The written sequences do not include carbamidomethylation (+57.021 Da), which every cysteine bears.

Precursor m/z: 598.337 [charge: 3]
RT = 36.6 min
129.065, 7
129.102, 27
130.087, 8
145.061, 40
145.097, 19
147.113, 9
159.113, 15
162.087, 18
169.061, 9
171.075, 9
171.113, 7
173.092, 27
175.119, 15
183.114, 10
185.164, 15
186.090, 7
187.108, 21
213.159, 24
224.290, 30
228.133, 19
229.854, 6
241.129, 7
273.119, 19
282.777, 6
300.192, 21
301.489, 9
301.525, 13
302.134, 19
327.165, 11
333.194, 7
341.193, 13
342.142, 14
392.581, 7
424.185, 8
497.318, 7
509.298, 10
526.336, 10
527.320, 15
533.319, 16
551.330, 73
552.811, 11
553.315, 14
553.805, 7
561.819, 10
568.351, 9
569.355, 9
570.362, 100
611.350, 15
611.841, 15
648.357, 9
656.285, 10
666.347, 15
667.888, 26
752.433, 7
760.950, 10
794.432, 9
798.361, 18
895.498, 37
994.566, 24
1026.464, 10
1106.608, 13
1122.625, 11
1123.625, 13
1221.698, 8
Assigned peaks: 129.102: y1-H2O | 130.087: y1-NH3 | 145.061: b2 | 147.113: y1 | 273.119: b3 | 300.192: internal SVL | 341.193: y3 | 342.142: b4-H2O | 551.330: y5 | 552.811: y10-H2O^2 | 553.315: y10-H2O^2 isotope | 561.819: y10^2 | 611.350: y11^2 | 667.888: y12^2 | 752.433: y14-NH3^2 | 760.950: y14^2 | 895.498: y8 | 994.566: y9 | 1122.625: y10 | 1123.625: y10 isotope | 1221.698: y11
Ranked matches:
  SGQSVLVQVTKDPIGHK - 0.99
PTMs: none
Elemental formula: C78H133N23O25
Monoisotopic mass: 1791.9843 Da
Explained intensity: 39%
Backbone bonds with an ion: 10 of 16
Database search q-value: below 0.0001
Protein match: Rne/Rng family ribonuclease (OGH68_11815, A0ABY6I5J3)
Species: Streptomyces peucetius
Neutral mass: 1791.989 Da

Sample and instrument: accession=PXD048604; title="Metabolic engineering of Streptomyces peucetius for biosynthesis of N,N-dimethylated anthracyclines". Sample species: Streptomyces peucetius subsp. caesius. Proteins were digested with trypsin. Precursors were fragmented using HCD; instrument: Q Exactive HF.